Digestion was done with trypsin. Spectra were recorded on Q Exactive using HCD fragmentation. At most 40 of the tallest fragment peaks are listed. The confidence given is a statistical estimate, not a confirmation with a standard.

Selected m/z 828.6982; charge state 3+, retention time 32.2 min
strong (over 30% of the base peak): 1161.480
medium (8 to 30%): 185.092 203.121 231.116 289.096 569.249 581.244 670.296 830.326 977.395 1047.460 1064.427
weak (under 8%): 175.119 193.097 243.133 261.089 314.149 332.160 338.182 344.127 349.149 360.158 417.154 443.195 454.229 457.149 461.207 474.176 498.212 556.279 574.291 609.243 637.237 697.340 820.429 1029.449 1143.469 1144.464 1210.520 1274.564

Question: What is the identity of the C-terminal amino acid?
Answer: R, arginine.

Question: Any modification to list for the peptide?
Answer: Yes. On the peptide: carbamidomethylation on C6, carbamidomethylation on C15 and carbamidomethylation on C18.

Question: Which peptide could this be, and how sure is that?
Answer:
1) VMETIC(cam)QQGYIPSFC(cam)TAC(cam)YR, probability 0.99

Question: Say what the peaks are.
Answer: y1 at 175.119, internal PS at 185.092, a2 at 203.121, b2 at 231.116, internal ME at 261.089, internal C(cam)Q at 289.096, a3 at 332.160, y2 at 338.182, internal QGY at 349.149, b3 at 360.158, internal C(cam)QQ at 417.154, b4-H2O at 443.195, b4 at 461.207, internal C(cam)QQG at 474.176, y3 at 498.212, b5-H2O at 556.279, y4 at 569.249, b5 at 574.291, y9^2 at 581.244, y5 at 670.296, y6 at 830.326, y7 at 977.395, b9-H2O at 1029.449, b9 at 1047.460, y8 at 1064.427, y9-H2O at 1143.469, y9-H2O 13C at 1144.464, y9 at 1161.480, b10 at 1210.520, y10 at 1274.564

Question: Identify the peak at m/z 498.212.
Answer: Ion y3 is the peak at m/z 498.212: the last 3 residues (CYR), charge 1+.